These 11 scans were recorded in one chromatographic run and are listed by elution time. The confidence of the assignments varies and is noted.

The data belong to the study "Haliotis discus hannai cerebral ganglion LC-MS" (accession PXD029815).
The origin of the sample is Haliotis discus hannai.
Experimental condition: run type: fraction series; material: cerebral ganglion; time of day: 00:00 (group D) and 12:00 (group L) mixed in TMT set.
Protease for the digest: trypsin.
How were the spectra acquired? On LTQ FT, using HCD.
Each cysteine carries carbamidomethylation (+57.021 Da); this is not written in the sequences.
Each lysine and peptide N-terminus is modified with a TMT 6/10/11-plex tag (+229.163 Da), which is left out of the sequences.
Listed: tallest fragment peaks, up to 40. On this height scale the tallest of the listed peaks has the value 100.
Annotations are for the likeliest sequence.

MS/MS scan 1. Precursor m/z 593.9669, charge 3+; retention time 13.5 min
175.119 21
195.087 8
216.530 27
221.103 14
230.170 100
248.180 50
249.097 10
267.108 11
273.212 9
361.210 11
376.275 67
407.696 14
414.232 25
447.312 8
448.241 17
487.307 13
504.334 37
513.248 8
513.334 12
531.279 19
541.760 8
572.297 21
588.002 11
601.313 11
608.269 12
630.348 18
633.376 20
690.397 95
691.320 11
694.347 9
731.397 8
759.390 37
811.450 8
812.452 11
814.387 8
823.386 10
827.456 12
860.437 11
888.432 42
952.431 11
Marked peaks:
- 376.275: y1
- 504.334: y2
- 633.376: y3
- 690.397: y4
- 827.456: y5
- 414.232: y5²⁺
- 361.210: b1
- 448.241: b2
- 694.347: b4
- 823.386: b5
- 952.431: b6
- 487.307: y2-NH3
- 531.279: b3-CH4SO
- 630.348: b4-CH4SO
- 759.390: b5-CH4SO
- 888.432: b6-CH4SO
- 572.297: precursor-CH4SO³⁺
- 230.170: cleaved tag
Peptide: MSM[+15.9949]VEEHGEQK selected as M+1 [99%]
PTMs: oxidation on M3
Calculated monoisotopic mass: 1777.8745 Da
Protein: Alpha-1,4 glucan phosphorylase (Pyg, A0A4P2VS78)
Location: 430-440
Residues whose order the peaks leave open: M3-V4

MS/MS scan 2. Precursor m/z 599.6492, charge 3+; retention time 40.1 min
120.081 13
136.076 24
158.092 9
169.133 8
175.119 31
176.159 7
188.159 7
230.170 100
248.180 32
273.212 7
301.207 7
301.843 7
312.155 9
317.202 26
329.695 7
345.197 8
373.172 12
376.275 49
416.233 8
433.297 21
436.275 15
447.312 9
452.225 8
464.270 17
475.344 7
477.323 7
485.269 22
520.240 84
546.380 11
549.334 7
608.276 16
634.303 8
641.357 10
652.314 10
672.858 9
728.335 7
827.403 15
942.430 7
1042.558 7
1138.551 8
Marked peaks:
- 175.119: y1
- 452.225: y3
- 728.335: y5
- 827.403: y6
- 942.430: y7
- 1138.551: y9
- 301.207: b1
- 329.695: b4²⁺
- 485.269: b7²⁺
- 672.858: b10²⁺
- 158.092: y1-NH3
- 641.357: b4-NH3
- 273.212: a1
- 312.155: PVD internal
- 120.081: immonium F
- 136.076: immonium Y
- 230.170: cleaved tag
Peptide: ANSRPVDVFEYNR selected as M+1 [99%]
PTMs: only the fixed ones
Calculated monoisotopic mass: 1794.9216 Da
Protein: Hemocyanin type 1 (A0A7R6RYX0)
Location: 2770-2782
Residues whose order the peaks leave open: N2-R4, P5-V6, F9-E10, Y11-N12

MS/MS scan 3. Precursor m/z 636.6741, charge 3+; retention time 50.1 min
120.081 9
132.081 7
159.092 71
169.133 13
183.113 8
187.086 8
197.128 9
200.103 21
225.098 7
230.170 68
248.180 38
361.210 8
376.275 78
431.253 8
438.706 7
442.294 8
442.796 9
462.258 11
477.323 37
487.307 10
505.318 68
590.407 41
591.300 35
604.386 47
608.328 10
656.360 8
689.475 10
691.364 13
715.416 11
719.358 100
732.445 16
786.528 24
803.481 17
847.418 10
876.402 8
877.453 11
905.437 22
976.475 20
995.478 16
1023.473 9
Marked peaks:
- 376.275: y1
- 505.318: y2
- 604.386: y3
- 732.445: y4
- 803.481: y5
- 361.210: b1
- 462.258: b2
- 591.300: b3
- 719.358: b4
- 905.437: b5
- 976.475: b6
- 487.307: y2-H2O
- 715.416: y4-NH3
- 691.364: a4
- 200.103: AQ internal
- 159.092: immonium W
- 230.170: cleaved tag
Peptide: MTEQWAQAQVEK selected as M+1 [98%]
PTMs: only the fixed ones
Calculated monoisotopic mass: 1906.0024 Da
Protein: Calmodulin-like protein 3 (A0A565DC68)
Location: 71-82
Residues whose order the peaks leave open: none

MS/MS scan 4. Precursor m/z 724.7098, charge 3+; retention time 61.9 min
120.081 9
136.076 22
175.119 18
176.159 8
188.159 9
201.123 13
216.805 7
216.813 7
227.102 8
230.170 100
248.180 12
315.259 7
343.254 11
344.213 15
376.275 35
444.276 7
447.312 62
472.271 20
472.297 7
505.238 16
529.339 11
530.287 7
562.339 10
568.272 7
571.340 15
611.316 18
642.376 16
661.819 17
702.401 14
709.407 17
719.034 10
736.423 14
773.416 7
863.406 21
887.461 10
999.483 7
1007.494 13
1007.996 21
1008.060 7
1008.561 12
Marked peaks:
- 376.275: y1
- 447.312: y2
- 562.339: y3
- 709.407: y4
- 344.213: b1
- 472.271: b2
- 571.340: b3
- 642.376: b4
- 773.416: b5
- 887.461: b6
- 444.276: a2
- 719.034: precursor-NH3³⁺
- 120.081: immonium F
- 230.170: cleaved tag
Peptide: NQVAMNPENTIFDAK, carrying a sodium ion in place of a proton (+21.982 Da) at an undetermined site [90%]
Protein: Heat shock protein 70 (Q2MJK5)
Location: 56-70

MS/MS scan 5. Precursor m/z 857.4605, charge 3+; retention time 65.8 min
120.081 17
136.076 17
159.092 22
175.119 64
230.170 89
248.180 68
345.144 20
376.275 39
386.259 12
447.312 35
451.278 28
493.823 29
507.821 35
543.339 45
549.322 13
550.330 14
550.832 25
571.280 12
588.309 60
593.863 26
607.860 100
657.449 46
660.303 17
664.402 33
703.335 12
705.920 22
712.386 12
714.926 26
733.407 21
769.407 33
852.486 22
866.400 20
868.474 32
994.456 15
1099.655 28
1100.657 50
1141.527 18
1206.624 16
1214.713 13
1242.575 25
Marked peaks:
- 175.119: y1
- 588.309: y5
- 703.335: y6
- 866.400: y7
- 994.456: y8
- 1141.527: y9
- 1242.575: y10
- 451.278: b4²⁺
- 507.821: b5²⁺
- 543.339: b6²⁺
- 1214.713: b7
- 607.860: b7²⁺
- 664.402: b8²⁺
- 714.926: b9²⁺
- 852.486: b11²⁺
- 571.280: y5-NH3
- 705.920: b9-H2O²⁺
- 120.081: immonium F
- 136.076: immonium Y
- 230.170: cleaved tag
Peptide: AEKNLAEITFQYDQVADR selected as M+1 [99%]
PTMs: only the fixed ones
Calculated monoisotopic mass: 2568.3590 Da
Protein: Paramyosin (A0A286QYA2)
Location: 54-71
Residues whose order the peaks leave open: A1-N4, Q14-D17

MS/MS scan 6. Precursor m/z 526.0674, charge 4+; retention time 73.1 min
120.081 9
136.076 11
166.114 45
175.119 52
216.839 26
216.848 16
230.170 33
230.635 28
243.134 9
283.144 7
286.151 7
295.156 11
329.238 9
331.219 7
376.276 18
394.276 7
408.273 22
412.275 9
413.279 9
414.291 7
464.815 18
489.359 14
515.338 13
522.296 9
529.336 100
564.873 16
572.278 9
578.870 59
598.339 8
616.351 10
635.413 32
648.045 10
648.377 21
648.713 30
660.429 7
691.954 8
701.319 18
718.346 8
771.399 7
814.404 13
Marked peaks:
- 175.119: y1
- 331.219: y2
- 166.114: y2²⁺
- 230.635: y3²⁺
- 295.156: y4²⁺
- 718.346: y5
- 522.296: y8²⁺
- 329.238: b1
- 408.273: b3²⁺
- 464.815: b4²⁺
- 529.336: b5²⁺
- 578.870: b6²⁺
- 635.413: b7²⁺
- 691.954: b8²⁺
- 572.278: y4-NH3
- 286.151: y4-H2O²⁺
- 701.319: y5-NH3
- 814.404: y6-NH3
- 243.134: EL internal
- 230.170: cleaved tag
Peptide: VKELEVLLEEERR selected as M+1 [99%]
PTMs: only the fixed ones
Calculated monoisotopic mass: 2099.2356 Da
Protein: Paramyosin (A0A286QYA2)
Location: 573-585
Residues whose order the peaks leave open: K2-E3

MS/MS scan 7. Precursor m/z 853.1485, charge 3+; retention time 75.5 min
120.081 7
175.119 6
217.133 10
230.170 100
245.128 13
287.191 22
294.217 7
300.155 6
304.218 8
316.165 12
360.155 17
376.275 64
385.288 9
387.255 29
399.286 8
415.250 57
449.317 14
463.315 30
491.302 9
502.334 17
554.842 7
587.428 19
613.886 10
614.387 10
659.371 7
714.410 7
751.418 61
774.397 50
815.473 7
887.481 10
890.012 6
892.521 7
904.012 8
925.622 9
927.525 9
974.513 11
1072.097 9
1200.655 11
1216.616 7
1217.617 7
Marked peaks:
- 175.119: y1
- 502.334: y4
- 714.410: y6
- 587.428: b1
- 294.217: b1²⁺
- 399.286: b3²⁺
- 925.622: b4
- 463.315: b4²⁺
- 613.886: b7²⁺
- 120.081: immonium F
- 230.170: cleaved tag
- 614.387: b7²⁺ isotope
Peptide: KPLQPFGLSSDVN[+0.9840]PDIITR selected as M+1 [30%]

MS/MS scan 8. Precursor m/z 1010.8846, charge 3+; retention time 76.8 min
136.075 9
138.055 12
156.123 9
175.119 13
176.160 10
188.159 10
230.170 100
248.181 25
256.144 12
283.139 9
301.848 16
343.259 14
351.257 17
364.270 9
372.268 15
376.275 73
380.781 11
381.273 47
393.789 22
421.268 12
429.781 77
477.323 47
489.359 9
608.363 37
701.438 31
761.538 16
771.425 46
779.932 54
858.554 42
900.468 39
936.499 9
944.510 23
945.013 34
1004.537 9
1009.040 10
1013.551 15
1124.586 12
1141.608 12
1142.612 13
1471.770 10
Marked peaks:
- 376.275: y1
- 477.323: y2
- 608.363: y3
- 771.425: y4
- 900.468: y5
- 1013.551: y6
- 1141.608: y7
- 372.268: b2²⁺
- 858.554: b3
- 429.781: b3²⁺
- 779.932: b9²⁺
- 944.510: b12²⁺
- 1124.586: y7-NH3
- 421.268: b3-NH3²⁺
- 1004.537: precursor-NH3³⁺
- 136.075: immonium Y
- 230.170: cleaved tag
- 945.013: b12²⁺ isotope
- 1142.612: y7 isotope
Peptide: KRN[+0.9840]QETINDLTDQLEYMTK selected as M+2 [90%]
PTMs: deamidation on N3
Calculated monoisotopic mass: 3027.6155 Da
Protein: Paramyosin (A0A286QYA2)
Location: 116-134
Residues whose order the peaks leave open: K1-R2, Q4-D9, L10-D12

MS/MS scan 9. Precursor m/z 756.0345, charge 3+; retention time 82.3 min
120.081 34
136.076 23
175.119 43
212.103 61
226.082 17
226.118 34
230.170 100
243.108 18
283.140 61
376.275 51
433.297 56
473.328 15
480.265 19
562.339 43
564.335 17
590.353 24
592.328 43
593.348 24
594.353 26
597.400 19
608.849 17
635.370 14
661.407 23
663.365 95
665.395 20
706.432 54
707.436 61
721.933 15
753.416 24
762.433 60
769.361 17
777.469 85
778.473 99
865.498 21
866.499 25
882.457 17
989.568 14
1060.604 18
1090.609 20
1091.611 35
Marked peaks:
- 175.119: y1
- 769.361: y6
- 592.328: b4
- 663.365: b5
- 762.433: b6
- 989.568: b9
- 564.335: a4
- 635.370: a5
- 120.081: immonium F
- 230.170: cleaved tag
Peptide: AGSFAVLGGETEM[+15.9949]AFNFDR selected as M+2 [85%]
PTMs: oxidation on M13
Calculated monoisotopic mass: 2263.0782 Da
Protein: Hemocyanin type 2 (A0A7R6MNQ8)
Location: 1562-1580
Residues whose order the peaks leave open: A1-F4, L7-G9, E10-M13, A14-D18

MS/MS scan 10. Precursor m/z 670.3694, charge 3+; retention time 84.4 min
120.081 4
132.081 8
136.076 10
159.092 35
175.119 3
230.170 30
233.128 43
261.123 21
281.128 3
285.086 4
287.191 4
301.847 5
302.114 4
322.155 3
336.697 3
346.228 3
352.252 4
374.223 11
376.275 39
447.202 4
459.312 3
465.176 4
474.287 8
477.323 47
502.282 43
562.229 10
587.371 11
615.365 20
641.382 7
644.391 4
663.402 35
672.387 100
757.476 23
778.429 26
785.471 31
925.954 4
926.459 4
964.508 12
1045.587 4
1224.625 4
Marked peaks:
- 376.275: y1
- 477.323: y2
- 663.402: y3
- 778.429: y4
- 964.508: y5
- 1224.625: y7
- 287.191: b1
- 374.223: b2
- 502.282: b3
- 615.365: b4
- 672.387: b5
- 785.471: b6
- 1045.587: b8
- 459.312: y2-H2O
- 346.228: a2
- 474.287: a3
- 587.371: a4
- 644.391: a5
- 757.476: a6
- 233.128: PY-CO internal
- 261.123: PY internal
- 302.114: WD internal
- 447.202: PYW internal
- 465.176: YWD internal
- 562.229: PYWD internal
- 136.076: immonium Y
- 159.092: immonium W
- 230.170: cleaved tag
Peptide: GSQIGIPYWDWTK [99%]
PTMs: only the fixed ones
Calculated monoisotopic mass: 2008.0824 Da
Precursor error: +2.0 ppm
Protein: Hemocyanin type 1 (A0A7R6RYX0)
Location: 3012-3024
Residues whose order the peaks leave open: P7-Y8

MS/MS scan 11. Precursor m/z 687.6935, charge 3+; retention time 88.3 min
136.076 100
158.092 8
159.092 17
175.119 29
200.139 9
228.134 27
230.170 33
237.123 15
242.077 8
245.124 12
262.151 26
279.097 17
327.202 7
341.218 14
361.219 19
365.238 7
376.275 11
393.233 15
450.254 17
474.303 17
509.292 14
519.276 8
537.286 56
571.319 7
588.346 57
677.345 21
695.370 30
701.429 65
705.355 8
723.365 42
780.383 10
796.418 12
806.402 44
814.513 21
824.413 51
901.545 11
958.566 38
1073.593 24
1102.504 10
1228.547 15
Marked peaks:
- 175.119: y1
- 262.151: y2
- 361.219: y3
- 474.303: y4
- 588.346: y5
- 701.429: y6
- 814.513: y7
- 901.545: y8
- 958.566: y9
- 1073.593: y10
- 393.233: b1
- 450.254: b2
- 537.286: b3
- 723.365: b4
- 824.413: b5
- 1102.504: b7
- 158.092: y1-NH3
- 245.124: y2-NH3
- 571.319: y5-NH3
- 519.276: b3-H2O
- 705.355: b4-H2O
- 806.402: b5-H2O
- 1228.547: b9-H2O
- 365.238: a1
- 509.292: a3
- 695.370: a4
- 796.418: a5
- 200.139: LN-CO internal
- 228.134: LN internal
- 279.097: YD internal
- 327.202: NLV internal
- 341.218: LLN internal
- 136.076: immonium Y
- 159.092: immonium W
- 230.170: cleaved tag
Peptide: YGSWTYDGSLLNLVSR selected as M+1 [99%]
PTMs: only the fixed ones
Calculated monoisotopic mass: 2059.0577 Da
Protein: Acetylcholine binding protein 1 (B5KGU8)
Location: 159-174
Residues whose order the peaks leave open: none